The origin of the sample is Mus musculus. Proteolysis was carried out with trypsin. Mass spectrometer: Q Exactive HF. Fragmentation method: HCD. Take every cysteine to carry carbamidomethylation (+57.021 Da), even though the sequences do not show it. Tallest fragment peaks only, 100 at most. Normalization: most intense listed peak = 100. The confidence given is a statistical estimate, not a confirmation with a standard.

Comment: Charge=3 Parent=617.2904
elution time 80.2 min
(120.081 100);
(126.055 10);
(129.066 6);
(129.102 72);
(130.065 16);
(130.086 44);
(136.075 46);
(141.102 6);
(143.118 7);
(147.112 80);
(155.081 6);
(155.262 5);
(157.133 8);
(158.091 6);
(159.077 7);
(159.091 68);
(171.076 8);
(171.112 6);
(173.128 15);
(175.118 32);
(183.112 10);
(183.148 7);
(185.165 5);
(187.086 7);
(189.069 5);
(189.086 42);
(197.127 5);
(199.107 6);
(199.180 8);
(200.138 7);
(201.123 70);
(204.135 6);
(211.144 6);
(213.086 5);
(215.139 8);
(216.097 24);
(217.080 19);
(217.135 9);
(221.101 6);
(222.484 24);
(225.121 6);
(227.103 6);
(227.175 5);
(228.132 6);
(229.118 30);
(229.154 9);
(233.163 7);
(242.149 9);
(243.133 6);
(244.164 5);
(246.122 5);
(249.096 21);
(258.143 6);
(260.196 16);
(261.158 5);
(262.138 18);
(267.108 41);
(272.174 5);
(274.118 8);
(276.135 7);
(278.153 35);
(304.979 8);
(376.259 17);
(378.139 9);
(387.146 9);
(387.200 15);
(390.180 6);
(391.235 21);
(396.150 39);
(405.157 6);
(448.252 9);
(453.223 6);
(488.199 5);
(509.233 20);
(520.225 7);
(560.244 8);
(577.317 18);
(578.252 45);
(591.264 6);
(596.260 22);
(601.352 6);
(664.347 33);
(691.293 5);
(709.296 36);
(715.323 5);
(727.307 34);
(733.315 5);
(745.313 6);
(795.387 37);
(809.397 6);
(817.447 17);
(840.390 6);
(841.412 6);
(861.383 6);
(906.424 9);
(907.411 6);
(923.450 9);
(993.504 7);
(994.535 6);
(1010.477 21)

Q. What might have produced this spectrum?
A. EHEISMLSQMSWLMK
Conf.: very high
Alternatives: n/a

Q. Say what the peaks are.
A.
y1-H2O	129.102
y1-NH3	130.086
y1	147.112
Imm-W	159.091
int IS-CO	173.128
int IS-H2O	183.112
int IS	201.123
int EI-CO	215.139
int SQ	216.097
int EI-H2O	225.121
int EI	243.133
int SW-CO	246.122
b2-H2O	249.096
b2	267.108
int SW	274.118
y2	278.153
b3-H2O	378.139
int MSW-H2O	387.146
int SWL	387.200
y3	391.235
b3	396.150
int MSW	405.157
y7-H2O++	453.223
b4	509.233
y4	577.317
b5-H2O	578.252
b5	596.260
y5	664.347
b6-H2O	709.296
b6	727.307
y6	795.387
b7	840.390
y7-NH3	906.424
y7	923.450
y8	1010.477

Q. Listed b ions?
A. b2, b3, b4, b5, b6 and b7.

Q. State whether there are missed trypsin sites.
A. No missed sites.

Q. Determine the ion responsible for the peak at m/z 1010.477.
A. It is y8 at m/z 1010.477: the last 8 residues (SQMSWLMK), charge 1+.